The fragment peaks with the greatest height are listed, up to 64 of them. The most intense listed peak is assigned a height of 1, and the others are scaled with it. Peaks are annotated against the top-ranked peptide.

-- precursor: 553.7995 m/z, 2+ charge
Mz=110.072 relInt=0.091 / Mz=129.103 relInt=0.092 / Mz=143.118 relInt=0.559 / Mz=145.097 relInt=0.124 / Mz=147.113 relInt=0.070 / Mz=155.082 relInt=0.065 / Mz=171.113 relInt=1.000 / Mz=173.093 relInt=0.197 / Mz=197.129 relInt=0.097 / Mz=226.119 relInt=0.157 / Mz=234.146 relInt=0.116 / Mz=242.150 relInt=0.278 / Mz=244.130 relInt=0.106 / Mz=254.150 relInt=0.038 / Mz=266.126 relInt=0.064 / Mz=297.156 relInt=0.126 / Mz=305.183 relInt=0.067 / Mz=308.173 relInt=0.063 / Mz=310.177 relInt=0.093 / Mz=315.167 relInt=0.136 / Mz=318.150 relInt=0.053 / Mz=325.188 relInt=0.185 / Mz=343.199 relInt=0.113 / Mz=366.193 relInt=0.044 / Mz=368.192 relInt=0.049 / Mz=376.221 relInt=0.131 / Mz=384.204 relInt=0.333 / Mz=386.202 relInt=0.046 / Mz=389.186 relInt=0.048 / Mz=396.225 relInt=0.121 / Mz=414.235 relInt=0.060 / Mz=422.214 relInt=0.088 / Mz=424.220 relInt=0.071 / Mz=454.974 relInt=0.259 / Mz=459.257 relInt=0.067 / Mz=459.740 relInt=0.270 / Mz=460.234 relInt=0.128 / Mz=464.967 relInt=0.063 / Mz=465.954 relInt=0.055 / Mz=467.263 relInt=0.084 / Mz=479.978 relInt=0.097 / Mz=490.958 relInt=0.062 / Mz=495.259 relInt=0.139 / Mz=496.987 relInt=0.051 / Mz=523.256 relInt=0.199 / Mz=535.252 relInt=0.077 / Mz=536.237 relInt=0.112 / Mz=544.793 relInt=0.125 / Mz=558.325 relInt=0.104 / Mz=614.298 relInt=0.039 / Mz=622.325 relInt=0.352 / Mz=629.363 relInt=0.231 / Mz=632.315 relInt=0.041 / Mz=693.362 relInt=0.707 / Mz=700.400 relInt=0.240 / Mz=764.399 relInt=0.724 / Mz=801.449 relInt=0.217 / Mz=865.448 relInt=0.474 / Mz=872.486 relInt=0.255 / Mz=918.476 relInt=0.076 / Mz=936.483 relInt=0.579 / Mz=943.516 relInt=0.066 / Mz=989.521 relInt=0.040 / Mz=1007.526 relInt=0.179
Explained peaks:
- y1-H2O, 129.10
- a2, 143.12
- int AT-CO, 145.10
- y1, 147.11
- int AT-H2O, 155.08
- b2, 171.11
- int AT, 173.09
- int AAT-H2O, 226.12
- y2, 234.15
- b3, 242.15
- int AAT, 244.13
- y3, 305.18
- int AATA, 315.17
- int AVM(ox), 318.15
- b4-H2O, 325.19
- b4, 343.20
- y4, 376.22
- int AAVM(ox), 389.19
- b5-H2O, 396.23
- b5, 414.24
- y9-H2O 2+, 424.22
- y5-CH4SO, 459.26
- y10-H2O 2+, 459.74
- y10-NH3 2+, 460.23
- b6-H2O, 467.26
- y11-H2O 2+, 495.26
- y5, 523.26
- parent-H2O 2+, 544.79
- y6-CH4SO, 558.33
- y6, 622.33
- y7-CH4SO, 629.36
- y7, 693.36
- y8-CH4SO, 700.40
- y8, 764.40
- y9-CH4SO, 801.45
- y9, 865.45
- y10-CH4SO, 872.49
- y10-H2O, 918.48
- y10, 936.48
- y11, 1007.53
Potential peptides:
- VAATAAVM(ox)AASK - 99%
Elemental formula: C46H83N13O16S
Calculated monoisotopic mass: 1105.5801 Da
Intensity explained: 81%
Backbone bonds with an ion: 11 of 11
Source protein: Receptor expression-enhancing protein 1 (REEP1, Q9H902)

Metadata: Origin (species): Homo sapiens. Fragmented using HCD.